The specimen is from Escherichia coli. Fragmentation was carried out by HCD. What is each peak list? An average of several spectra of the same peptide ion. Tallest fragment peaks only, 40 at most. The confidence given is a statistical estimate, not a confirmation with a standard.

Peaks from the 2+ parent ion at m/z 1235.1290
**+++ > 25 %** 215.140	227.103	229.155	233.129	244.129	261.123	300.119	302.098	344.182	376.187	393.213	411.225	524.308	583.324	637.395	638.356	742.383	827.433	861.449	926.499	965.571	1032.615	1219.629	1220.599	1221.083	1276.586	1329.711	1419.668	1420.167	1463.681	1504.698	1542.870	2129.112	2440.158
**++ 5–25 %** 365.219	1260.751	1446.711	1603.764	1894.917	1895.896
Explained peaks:
  861.449 y8
  1276.586 y12
  1504.698 y14 +EV
  1603.764 y15 +V
  411.225 b4
  524.308 b5 +L
  637.395 b6 +L
  965.571 b9 +TQV
  393.213 b4-H2O
Best match: E(pyro)ISVLLTQVEVDANDPAFSNPTK (0.90)
Matched intensity: 24%